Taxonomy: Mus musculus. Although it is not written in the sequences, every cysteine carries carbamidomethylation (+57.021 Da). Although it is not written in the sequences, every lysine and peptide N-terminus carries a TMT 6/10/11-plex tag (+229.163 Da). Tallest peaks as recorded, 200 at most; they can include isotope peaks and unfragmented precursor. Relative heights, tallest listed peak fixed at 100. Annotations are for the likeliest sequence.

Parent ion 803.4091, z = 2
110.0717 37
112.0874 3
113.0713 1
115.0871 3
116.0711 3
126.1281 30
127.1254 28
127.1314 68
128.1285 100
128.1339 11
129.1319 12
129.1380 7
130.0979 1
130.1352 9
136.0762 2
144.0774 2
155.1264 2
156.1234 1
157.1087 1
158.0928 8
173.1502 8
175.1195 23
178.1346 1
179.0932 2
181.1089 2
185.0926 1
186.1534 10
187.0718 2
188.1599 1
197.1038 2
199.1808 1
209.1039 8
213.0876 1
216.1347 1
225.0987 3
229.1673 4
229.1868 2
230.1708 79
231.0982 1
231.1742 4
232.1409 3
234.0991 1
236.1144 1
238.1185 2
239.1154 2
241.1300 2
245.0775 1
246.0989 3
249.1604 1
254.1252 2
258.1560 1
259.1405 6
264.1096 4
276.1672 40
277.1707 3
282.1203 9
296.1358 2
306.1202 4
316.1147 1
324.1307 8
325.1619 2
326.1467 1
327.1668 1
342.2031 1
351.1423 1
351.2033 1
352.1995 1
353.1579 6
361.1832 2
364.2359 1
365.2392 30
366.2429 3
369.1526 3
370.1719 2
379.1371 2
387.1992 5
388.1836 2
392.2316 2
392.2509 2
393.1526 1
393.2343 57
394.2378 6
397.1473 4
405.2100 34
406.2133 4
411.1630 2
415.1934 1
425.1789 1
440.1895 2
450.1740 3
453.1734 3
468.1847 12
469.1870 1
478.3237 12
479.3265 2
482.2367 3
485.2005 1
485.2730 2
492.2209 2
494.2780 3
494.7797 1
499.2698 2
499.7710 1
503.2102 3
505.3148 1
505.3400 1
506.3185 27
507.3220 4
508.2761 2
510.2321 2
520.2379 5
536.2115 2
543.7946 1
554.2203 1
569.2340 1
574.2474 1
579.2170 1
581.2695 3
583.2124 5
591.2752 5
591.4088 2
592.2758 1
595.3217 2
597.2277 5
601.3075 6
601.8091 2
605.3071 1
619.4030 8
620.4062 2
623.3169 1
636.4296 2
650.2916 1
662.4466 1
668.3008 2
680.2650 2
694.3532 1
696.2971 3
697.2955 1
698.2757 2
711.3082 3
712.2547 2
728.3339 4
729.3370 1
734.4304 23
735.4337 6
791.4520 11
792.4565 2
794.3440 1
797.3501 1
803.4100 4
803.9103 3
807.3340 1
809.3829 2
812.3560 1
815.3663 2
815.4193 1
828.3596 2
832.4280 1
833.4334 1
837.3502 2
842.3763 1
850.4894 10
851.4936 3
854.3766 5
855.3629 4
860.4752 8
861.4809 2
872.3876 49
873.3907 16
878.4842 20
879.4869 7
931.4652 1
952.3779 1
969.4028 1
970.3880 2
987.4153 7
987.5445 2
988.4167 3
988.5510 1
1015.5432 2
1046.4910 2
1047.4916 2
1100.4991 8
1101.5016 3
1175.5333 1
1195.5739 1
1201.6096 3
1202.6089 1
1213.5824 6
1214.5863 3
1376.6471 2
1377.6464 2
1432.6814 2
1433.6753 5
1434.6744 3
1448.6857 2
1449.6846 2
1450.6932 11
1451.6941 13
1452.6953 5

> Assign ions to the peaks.
110.0717 (imm(H)); 112.0874 (imm(R-NH3)); 126.1281 (tag reporter); 127.1254 (tag reporter); 127.1314 (tag reporter); 128.1285 (tag reporter); 128.1339 (tag reporter); 129.1319 (tag reporter); 129.1380 (tag reporter); 130.1352 (tag reporter); 136.0762 (imm(Y)); 157.1087 (y1-H2O); 158.0928 (y1-NH3); 175.1195 (y1); 181.1089 (internal-HA-CO); 187.0718 (internal-AN(+0.98)); 197.1038 (internal-SH-CO); 209.1039 (internal-HA); 213.0876 (internal-ET-H2O); 225.0987 (internal-SH); 230.1708 (whole tag); 231.0982 (internal-ET); 231.1742 (whole tag 13C); 245.0775 (internal-N(+0.98)E); 258.1560 (y2-H2O); 259.1405 (y2-NH3); 264.1096 (internal-GSH-H2O); 276.1672 (y2); 277.1707 (y2 13C); 282.1203 (internal-GSH); 296.1358 (internal-SHA); 316.1147 (internal-AN(+0.98)E); 324.1307 (internal-HAN(+0.98)); 342.2031 (internal-IIN(+0.98)); 353.1579 (internal-GSHA); 365.2392 (a1); 366.2429 (a1 13C); 387.1992 (y3-H2O); 388.1836 (y3-NH3); 393.2343 (b1); 394.2378 (b1 13C); 397.1473 (internal-N(+0.98)GSH); 405.2100 (y3); 406.2133 (y3 13C); 411.1630 (internal-SHAN(+0.98)); 453.1734 (internal-HAN(+0.98)E); 478.3237 (a2); 479.3265 (a2 13C); 485.2005 (y9-H2O²⁺); 499.2698 (b7-H2O²⁺); 499.7710 (b7-H2O²⁺ 13C); 503.2102 (y4-NH3); 506.3185 (b2); 507.3220 (b2 13C); 508.2761 (b7²⁺); 520.2379 (y4); 543.7946 (b8²⁺); 574.2474 (y5-NH3); 591.2752 (y5); 591.4088 (a3); 592.2758 (y5 13C); 601.3075 (b9²⁺); 601.8091 (b9²⁺ 13C); 619.4030 (b3); 620.4062 (b3 13C); 711.3082 (y6-NH3); 728.3339 (y6); 729.3370 (y6 13C); 734.4304 (b4); 735.4337 (b4 13C); 791.4520 (b5); 792.4565 (b5 13C); 797.3501 (y7-H2O); 803.4100 (precursor²⁺); 803.9103 (precursor²⁺ 13C); 815.3663 (y7); 850.4894 (a6); 851.4936 (a6 13C); 854.3766 (y8-H2O); 855.3629 (y8-NH3); 860.4752 (b6-H2O); 861.4809 (b6-H2O 13C); 872.3876 (y8); 873.3907 (y8 13C); 878.4842 (b6); 879.4869 (b6 13C); 969.4028 (y9-H2O); 970.3880 (y9-NH3); 987.4153 (y9); 987.5445 (a7); 988.4167 (y9 13C); 988.5510 (a7 13C); 1015.5432 (b7); 1100.4991 (y10); 1101.5016 (y10 13C); 1195.5739 (y11-H2O); 1201.6096 (b9); 1202.6089 (b9 13C); 1213.5824 (y11); 1214.5863 (y11 13C)

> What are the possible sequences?
- YIIN(+0.98)GSHAN(+0.98)ETR - secure

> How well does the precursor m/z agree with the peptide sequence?
The calculated m/z is 803.4071, so the error is +2.4 ppm.

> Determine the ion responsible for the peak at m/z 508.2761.
What appears at m/z 508.2761 is b7²⁺, namely the first 7 residues (YIINGSH), charge 2+.